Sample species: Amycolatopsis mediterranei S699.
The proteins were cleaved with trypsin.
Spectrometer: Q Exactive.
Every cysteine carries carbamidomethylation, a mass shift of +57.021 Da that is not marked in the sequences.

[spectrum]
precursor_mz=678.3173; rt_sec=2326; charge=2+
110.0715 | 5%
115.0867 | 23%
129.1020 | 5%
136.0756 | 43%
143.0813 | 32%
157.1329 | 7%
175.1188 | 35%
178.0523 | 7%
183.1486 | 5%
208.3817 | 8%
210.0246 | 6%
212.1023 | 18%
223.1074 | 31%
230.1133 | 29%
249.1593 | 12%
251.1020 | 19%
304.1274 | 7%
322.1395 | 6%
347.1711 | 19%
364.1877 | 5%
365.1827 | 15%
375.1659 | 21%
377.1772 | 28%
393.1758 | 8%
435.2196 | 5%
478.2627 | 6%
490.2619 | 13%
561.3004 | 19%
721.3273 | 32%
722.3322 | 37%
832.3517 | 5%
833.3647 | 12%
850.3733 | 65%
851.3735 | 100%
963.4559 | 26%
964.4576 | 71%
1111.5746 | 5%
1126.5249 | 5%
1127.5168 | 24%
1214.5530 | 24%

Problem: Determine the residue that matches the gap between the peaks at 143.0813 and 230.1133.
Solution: Observed 87.0320, residue mass 87.0320, matched to serine (S).

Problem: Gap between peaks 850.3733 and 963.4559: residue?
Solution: gap=113.0826; residue=leucine or isoleucine (L/I); residue mass=113.0841

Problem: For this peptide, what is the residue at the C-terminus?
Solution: Arginine, i.e. R.

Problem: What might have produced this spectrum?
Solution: AASYIECAISDR (confidence 0.99)

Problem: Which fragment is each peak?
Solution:
175.1188 → y1
377.1772 → y3
490.2619 → y4
561.3004 → y5
721.3273 → y6
850.3733 → y7
963.4559 → y8
1126.5249 → y9
143.0813 → b2
230.1133 → b3
393.1758 → b4
212.1023 → b3-H2O
375.1659 → b4-H2O
115.0867 → a2
365.1827 → a4
223.1074 → internal-SY-CO
251.1020 → internal-SY
304.1274 → internal-ASY-H2O
322.1395 → internal-ASY
364.1877 → internal-SYI
136.0756 → immonium Y

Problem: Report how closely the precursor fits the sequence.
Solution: Error in ppm: +1.0 (calculated m/z 678.3166).

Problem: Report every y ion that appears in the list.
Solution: y1, y3, y4, y5, y6, y7, y8 and y9.